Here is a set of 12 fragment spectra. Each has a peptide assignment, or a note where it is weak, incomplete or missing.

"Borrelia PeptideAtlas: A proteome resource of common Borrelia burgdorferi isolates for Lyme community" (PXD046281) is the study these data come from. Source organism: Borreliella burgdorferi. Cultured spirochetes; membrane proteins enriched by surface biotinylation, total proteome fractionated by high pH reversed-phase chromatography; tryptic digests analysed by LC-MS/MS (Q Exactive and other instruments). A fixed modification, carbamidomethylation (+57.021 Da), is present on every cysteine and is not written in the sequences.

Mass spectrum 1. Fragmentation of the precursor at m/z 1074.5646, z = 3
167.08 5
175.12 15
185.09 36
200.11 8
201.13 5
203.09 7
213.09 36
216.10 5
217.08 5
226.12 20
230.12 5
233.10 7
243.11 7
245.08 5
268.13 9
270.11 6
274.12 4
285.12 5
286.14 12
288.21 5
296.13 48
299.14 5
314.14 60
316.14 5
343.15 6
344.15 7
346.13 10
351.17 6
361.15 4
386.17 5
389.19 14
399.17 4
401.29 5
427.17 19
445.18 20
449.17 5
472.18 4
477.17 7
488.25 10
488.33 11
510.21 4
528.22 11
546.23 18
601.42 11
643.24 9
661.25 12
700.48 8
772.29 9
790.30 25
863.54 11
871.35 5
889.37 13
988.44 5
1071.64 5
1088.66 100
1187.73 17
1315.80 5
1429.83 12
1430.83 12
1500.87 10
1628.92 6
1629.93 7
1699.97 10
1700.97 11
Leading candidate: (+42.01)-TTN(+0.98)SILTQSAM(+15.99)AMIAQANQVPQYVLSLLR [0.30]; else (+42.01)-TTNSILTQSAM(+15.99)AMIAQANQVPQYVLSLLR as its M+1 isotope [0.25]; else (+42.01)-TTNSILTQSAMAM(+15.99)IAQANQVPQYVLSLLR as its M+1 isotope [0.20]; else (+42.01)-TTNSILTQ(+0.98)SAM(+15.99)AMIAQANQVPQYVLSLLR [0.10]
Fragment annotation for the leading candidate: 175.12 [y1] | 288.21 [y2] | 401.29 [y3] | 488.33 [y4] | 700.48 [y6] | 863.54 [y7] | 1088.66 [y9] | 1187.73 [y10] | 1315.80 [y11] | 1429.83 [y12] | 1500.87 [y13] | 1628.92 [y14] | 1699.97 [y15] | 1071.64 [y9-NH3] | 389.19 [internal PQY] | 488.25 [internal VPQY] | 1430.83 [y12 M+1] | 1629.93 [y14 M+1] | 1700.97 [y15 M+1]

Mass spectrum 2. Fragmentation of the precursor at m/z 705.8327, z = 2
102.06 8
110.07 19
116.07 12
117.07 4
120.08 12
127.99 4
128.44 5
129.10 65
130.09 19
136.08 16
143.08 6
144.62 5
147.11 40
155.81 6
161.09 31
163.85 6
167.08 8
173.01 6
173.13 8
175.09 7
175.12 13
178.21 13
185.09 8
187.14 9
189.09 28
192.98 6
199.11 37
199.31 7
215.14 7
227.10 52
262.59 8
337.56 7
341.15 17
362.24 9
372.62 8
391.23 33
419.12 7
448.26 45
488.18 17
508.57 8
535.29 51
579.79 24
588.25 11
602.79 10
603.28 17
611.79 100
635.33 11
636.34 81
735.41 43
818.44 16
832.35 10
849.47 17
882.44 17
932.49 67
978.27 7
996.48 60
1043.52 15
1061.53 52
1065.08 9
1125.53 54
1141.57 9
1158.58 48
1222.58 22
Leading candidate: TSPENM(+15.99)VTSGPFK [0.99]
Modified residues: oxidation on M6 | Matched intensity: 79%
Fragment annotation: 147.11 [y1] | 391.23 [y3] | 448.26 [y4] | 535.29 [y5] | 636.34 [y6] | 735.41 [y7] | 882.44 [y8] | 996.48 [y9] | 1125.53 [y10] | 1222.58 [y11] | 611.79 [y11^2] | 189.09 [b2] | 129.10 [y1-H2O] | 130.09 [y1-NH3] | 818.44 [y8-CH4SO] | 932.49 [y9-CH4SO] | 1061.53 [y10-CH4SO] | 1158.58 [y11-CH4SO] | 579.79 [y11-CH4SO^2] | 602.79 [y11-H2O^2] | 603.28 [y11-NH3^2] | 161.09 [a2] | 167.08 [internal SP-H2O] | 185.09 [internal SP] | 199.11 [internal PE-CO] | 227.10 [internal PE] | 341.15 [internal PEN] | 488.18 [internal PENM(+15.99)] | 102.06 [imm E] | 120.08 [imm F]

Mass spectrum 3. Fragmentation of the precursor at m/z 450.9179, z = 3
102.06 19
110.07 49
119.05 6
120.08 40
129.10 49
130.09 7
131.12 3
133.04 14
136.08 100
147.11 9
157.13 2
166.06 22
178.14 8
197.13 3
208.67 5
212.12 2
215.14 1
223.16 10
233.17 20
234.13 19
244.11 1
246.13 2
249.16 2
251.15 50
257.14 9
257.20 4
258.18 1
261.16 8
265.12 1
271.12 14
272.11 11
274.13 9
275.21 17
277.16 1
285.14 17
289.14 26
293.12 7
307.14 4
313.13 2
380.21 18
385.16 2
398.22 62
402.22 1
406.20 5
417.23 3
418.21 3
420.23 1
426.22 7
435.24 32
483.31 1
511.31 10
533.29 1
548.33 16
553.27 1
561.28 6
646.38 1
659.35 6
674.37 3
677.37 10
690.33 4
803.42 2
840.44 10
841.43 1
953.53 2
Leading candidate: LHFLYEICKK [0.99]
Modified residues: only the fixed ones | Matched intensity: 85%
Fragment annotation: 147.11 [y1] | 275.21 [y2] | 435.24 [y3] | 548.33 [y4] | 677.37 [y5] | 840.44 [y6] | 953.53 [y7] | 251.15 [b2] | 398.22 [b3] | 511.31 [b4] | 674.37 [b5] | 803.42 [b6] | 402.22 [b6^2] | 129.10 [y1-H2O] | 130.09 [y1-NH3] | 257.20 [y2-H2O] | 258.18 [y2-NH3] | 417.23 [y3-H2O] | 418.21 [y3-NH3] | 659.35 [y5-H2O] | 380.21 [b3-H2O] | 223.16 [a2] | 483.31 [a4] | 646.38 [a5] | 233.17 [internal FL-CO] | 246.13 [internal IC-CO] | 249.16 [internal LY-CO] | 257.14 [internal HF-CO] | 261.16 [internal FL] | 265.12 [internal YE-CO] | 274.13 [internal IC] | 277.16 [internal LY] | 285.14 [internal HF] | 289.14 [internal CK] | 293.12 [internal YE] | 406.20 [internal LYE] | 553.27 [internal FLYE] | 561.28 [internal HFLY] | 102.06 [imm E] | 110.07 [imm H] | 120.08 [imm F] | 133.04 [imm C(cam)] | 136.08 [imm Y] | 841.43 [y6 M+1]

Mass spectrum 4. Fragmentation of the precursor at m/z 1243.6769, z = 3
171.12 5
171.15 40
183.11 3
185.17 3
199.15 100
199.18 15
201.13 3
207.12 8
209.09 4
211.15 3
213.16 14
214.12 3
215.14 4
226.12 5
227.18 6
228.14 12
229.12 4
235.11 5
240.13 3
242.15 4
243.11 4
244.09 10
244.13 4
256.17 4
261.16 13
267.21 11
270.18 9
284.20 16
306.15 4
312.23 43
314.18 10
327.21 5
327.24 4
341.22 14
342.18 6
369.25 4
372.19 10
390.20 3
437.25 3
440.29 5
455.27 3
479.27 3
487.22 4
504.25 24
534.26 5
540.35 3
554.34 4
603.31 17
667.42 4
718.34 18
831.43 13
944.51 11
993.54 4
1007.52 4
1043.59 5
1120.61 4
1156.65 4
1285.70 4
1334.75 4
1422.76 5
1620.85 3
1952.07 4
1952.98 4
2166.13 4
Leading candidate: unknown

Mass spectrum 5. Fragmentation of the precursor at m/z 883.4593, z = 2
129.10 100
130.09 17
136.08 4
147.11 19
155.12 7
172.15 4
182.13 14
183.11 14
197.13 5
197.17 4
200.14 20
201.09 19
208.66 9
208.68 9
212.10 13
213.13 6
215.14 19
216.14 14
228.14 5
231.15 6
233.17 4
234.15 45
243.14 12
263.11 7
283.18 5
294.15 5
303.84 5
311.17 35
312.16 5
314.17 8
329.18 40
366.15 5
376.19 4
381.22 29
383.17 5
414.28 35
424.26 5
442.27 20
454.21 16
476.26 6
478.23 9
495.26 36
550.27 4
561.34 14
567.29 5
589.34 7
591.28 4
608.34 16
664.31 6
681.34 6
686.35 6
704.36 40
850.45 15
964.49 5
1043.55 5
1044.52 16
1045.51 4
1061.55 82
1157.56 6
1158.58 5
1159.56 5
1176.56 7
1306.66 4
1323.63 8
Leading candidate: KAEIFN(+0.98)PNGNALNFSK as its M+1 isotope [0.99]
Modified residues: deamidation on N6 | Matched intensity: 88%
Fragment annotation: 147.11 [y1] | 234.15 [y2] | 381.22 [y3] | 495.26 [y4] | 608.34 [y5] | 850.45 [y8] | 964.49 [y9] | 1061.55 [y10] | 1176.56 [y11] | 1323.63 [y12] | 200.14 [b2] | 329.18 [b3] | 442.27 [b4] | 589.34 [b5] | 704.36 [b6] | 1157.56 [b11] | 129.10 [y1-H2O] | 130.09 [y1-NH3] | 216.14 [y2-H2O] | 478.23 [y4-NH3] | 1043.55 [y10-H2O] | 1044.52 [y10-NH3] | 1158.58 [y11-H2O] | 1159.56 [y11-NH3] | 182.13 [b2-H2O] | 183.11 [b2-NH3] | 311.17 [b3-H2O] | 312.16 [b3-NH3] | 424.26 [b4-H2O] | 686.35 [b6-H2O] | 172.15 [a2] | 414.28 [a4] | 561.34 [a5] | 201.09 [internal AE] | 212.10 [internal PN] | 215.14 [internal EI-CO] | 228.14 [internal LN] | 243.14 [internal EI] | 263.11 [internal FN(+0.98)] | 314.17 [internal AEI] | 376.19 [internal IFN(+0.98)] | 383.17 [internal PNGN] | 454.21 [internal PNGNA] | 567.29 [internal PNGNAL] | 1045.51 [y10-NH3 M+1]

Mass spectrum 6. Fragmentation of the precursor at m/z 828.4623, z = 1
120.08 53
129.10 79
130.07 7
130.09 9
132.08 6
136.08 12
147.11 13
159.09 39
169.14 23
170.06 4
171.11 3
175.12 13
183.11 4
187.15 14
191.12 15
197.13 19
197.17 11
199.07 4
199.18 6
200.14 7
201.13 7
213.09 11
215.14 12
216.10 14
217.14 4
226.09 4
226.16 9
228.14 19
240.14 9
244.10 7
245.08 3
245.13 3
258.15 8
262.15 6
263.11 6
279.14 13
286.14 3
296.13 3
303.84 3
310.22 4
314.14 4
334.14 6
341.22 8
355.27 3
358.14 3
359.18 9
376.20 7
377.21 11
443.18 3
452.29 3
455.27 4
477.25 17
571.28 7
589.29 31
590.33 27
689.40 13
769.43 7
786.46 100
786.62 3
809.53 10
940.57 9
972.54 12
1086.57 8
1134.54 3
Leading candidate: no confident match

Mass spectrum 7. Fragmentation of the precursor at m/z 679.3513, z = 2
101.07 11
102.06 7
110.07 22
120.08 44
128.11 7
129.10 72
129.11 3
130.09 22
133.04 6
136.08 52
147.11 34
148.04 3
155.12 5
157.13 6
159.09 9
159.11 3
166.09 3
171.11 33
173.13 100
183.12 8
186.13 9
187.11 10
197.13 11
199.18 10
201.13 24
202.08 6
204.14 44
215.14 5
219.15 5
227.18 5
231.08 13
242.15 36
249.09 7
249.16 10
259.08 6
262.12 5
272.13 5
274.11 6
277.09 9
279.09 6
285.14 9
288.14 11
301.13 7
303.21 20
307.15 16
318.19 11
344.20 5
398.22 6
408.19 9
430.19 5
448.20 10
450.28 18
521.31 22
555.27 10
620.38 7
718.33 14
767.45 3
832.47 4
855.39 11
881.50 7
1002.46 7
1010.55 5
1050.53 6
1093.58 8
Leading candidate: IGALFHYFTCK as its M+1 isotope [0.99]
Modified residues: only the fixed ones | Matched intensity: 44%
Fragment annotation: 147.11 [y1] | 307.15 [y2] | 408.19 [y3] | 555.27 [y4] | 718.33 [y5] | 855.39 [y6] | 1002.46 [y7] | 171.11 [b2] | 242.15 [b3] | 129.10 [y1-H2O] | 130.09 [y1-NH3] | 398.22 [internal LFH] | 448.20 [internal FHY] | 110.07 [imm H] | 120.08 [imm F] | 133.04 [imm C(cam)] | 136.08 [imm Y]

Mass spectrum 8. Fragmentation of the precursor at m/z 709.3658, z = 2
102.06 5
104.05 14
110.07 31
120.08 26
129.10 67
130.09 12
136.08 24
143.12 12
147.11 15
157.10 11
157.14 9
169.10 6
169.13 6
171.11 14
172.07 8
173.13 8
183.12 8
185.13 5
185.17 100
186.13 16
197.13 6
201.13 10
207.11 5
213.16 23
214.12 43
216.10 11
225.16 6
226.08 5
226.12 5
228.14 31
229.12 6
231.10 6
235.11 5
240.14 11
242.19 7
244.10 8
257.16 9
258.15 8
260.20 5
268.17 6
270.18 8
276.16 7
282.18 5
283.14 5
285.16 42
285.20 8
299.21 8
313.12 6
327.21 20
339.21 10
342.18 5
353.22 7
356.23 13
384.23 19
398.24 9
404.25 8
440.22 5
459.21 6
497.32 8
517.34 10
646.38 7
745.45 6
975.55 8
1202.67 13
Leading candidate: GLNVIQSSIN(+0.98)DEK [0.45]; else GLNVIQ(+0.98)SSINDEK [0.35]; else GLNVIQSSINDEK as its M+1 isotope [0.20]
Fragment annotation for the leading candidate: 147.11 [y1] | 276.16 [y2] | 171.11 [b2] | 285.16 [b3] | 384.23 [b4] | 497.32 [b5] | 129.10 [y1-H2O] | 130.09 [y1-NH3] | 258.15 [y2-H2O] | 143.12 [a2] | 257.16 [a3] | 356.23 [a4] | 102.06 [imm E]

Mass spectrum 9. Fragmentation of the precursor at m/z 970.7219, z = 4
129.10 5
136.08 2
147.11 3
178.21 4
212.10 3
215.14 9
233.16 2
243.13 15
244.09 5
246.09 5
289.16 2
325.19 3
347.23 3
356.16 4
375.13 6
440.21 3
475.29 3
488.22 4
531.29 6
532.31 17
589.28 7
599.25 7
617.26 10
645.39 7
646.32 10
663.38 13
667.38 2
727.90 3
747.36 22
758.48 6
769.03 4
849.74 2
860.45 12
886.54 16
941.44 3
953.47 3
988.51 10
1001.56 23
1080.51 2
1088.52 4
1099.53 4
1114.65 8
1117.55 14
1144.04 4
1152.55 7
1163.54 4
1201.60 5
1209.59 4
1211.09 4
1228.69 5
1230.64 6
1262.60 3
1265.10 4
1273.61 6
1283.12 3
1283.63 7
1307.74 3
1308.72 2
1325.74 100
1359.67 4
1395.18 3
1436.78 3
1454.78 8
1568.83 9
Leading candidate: none found

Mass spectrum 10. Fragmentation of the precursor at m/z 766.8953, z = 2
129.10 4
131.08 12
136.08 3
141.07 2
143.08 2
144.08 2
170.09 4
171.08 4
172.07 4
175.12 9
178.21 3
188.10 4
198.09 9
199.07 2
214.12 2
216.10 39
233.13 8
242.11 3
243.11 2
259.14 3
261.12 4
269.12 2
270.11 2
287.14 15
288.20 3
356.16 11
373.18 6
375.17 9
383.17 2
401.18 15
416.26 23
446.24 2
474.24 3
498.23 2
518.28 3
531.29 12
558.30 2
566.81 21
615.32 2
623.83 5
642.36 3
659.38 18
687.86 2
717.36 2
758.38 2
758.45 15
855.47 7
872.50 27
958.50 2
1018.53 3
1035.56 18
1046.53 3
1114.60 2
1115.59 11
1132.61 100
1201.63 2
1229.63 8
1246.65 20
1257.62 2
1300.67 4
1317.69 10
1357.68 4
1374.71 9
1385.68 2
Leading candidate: no reliable match

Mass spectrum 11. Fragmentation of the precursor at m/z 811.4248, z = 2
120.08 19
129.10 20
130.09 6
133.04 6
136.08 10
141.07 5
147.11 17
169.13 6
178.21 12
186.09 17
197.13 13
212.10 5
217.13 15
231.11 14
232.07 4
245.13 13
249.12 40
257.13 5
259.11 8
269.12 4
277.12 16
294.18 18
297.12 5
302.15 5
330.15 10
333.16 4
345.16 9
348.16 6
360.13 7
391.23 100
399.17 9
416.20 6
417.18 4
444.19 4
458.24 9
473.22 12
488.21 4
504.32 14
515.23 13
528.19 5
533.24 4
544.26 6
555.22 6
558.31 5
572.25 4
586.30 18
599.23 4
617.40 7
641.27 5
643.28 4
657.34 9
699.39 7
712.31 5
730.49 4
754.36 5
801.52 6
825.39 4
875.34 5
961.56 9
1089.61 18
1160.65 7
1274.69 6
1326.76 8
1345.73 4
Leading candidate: EFANAGACAILIPFK [0.99]
Modified residues: only the fixed ones | Matched intensity: 71%
Fragment annotation: 147.11 [y1] | 294.18 [y2] | 391.23 [y3] | 504.32 [y4] | 617.40 [y5] | 730.49 [y6] | 801.52 [y7] | 961.56 [y8] | 1089.61 [y10] | 1160.65 [y11] | 1274.69 [y12] | 1345.73 [y13] | 277.12 [b2] | 348.16 [b3] | 533.24 [b5] | 129.10 [y1-H2O] | 130.09 [y1-NH3] | 259.11 [b2-H2O] | 330.15 [b3-H2O] | 444.19 [b4-H2O] | 515.23 [b5-H2O] | 572.25 [b6-H2O] | 643.28 [b7-H2O] | 875.34 [b9-NH3] | 249.12 [a2] | 186.09 [internal AN] | 217.13 [internal PF-CO] | 232.07 [internal AC] | 245.13 [internal PF] | 257.13 [internal ANA] | 333.16 [internal FAN] | 345.16 [internal CAI] | 360.13 [internal AGAC] | 416.20 [internal ACAI] | 458.24 [internal CAIL] | 120.08 [imm F] | 133.04 [imm C(cam)]

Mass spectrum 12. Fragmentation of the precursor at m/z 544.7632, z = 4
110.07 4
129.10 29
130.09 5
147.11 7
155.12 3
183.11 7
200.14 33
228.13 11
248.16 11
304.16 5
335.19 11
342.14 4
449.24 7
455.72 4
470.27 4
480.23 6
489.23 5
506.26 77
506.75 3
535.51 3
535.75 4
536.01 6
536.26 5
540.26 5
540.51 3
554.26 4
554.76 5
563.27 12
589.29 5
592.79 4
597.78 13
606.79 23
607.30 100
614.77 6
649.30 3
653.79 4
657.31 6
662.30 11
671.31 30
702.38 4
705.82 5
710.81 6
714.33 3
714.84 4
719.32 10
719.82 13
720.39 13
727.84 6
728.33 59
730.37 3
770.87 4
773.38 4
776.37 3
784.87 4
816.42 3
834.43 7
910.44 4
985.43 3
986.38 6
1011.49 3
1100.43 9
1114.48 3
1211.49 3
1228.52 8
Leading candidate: NLKNTSN(+0.98)HTNSENLTGNSTK as its M+1 isotope [0.75]; else NLKN(+0.98)TSNHTNSENLTGNSTK as its M+1 isotope [0.15]; else N(+0.98)LKNTSNHTNSENLTGNSTK as its M+1 isotope [0.05]
Too few site-determining ions to place the modification firmly.
Fragment annotation for the leading candidate: 147.11 [y1] | 248.16 [y2] | 335.19 [y3] | 449.24 [y4] | 506.26 [y5] | 607.30 [y6] | 304.16 [y6^2] | 720.39 [y7] | 834.43 [y8] | 228.13 [b2] | 470.27 [b4] | 773.38 [b7] | 910.44 [b8] | 455.72 [b8^2] | 1011.49 [b9] | 563.27 [b10^2] | 606.79 [b11^2] | 671.31 [b12^2] | 728.33 [b13^2] | 784.87 [b14^2] | 129.10 [y1-H2O] | 130.09 [y1-NH3] | 489.23 [y5-NH3] | 589.29 [y6-H2O] | 702.38 [y7-H2O] | 816.42 [y8-H2O] | 554.26 [b10-H2O^2] | 597.78 [b11-H2O^2] | 662.30 [b12-H2O^2] | 719.32 [b13-H2O^2] | 719.82 [b13-NH3^2] | 200.14 [a2] | 540.26 [p-NH3^4] | 110.07 [imm H] | 540.51 [p-NH3^4 M+1] | 554.76 [b10-H2O^2 M+1]